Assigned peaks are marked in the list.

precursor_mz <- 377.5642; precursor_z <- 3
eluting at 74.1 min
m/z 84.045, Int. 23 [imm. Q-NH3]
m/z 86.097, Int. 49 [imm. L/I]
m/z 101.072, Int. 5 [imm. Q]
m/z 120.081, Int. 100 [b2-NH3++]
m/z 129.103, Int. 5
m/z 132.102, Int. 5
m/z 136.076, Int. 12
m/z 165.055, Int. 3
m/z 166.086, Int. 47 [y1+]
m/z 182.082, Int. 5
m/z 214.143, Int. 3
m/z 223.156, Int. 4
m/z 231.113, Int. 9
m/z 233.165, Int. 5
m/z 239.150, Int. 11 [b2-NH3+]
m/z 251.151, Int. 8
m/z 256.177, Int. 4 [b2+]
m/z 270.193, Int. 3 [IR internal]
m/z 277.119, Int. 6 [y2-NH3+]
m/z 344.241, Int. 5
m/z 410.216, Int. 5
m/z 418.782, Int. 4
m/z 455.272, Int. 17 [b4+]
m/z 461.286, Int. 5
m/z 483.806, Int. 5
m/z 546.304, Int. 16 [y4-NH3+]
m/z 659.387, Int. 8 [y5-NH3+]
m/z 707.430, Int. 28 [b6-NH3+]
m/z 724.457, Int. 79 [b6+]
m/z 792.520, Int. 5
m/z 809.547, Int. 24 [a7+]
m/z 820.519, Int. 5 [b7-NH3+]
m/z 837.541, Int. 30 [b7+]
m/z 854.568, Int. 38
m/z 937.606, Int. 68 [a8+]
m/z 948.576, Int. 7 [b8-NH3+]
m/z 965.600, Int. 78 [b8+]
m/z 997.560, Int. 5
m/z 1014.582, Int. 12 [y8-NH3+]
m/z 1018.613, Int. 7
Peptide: VRAQIRLQF [99%]
Mods: none | Elemental formula: C51H87N17O12 | Error: -1.1 ppm | Intensity explained: 82% | Backbone bonds with an ion: 5 of 8 | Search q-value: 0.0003 | Protein's organism: Homo sapiens | Precursor neutral mass: 1129.671 Da

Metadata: The sample originates from Homo sapiens. Sample details: material: lung tumor tissue; clinical group: non-small cell lung carcinoma; extract: MHC class I immunoprecipitation (W6/32), eluted peptides. Digestion: none; peptides measured without protease treatment. Acquisition was done on orbitrap.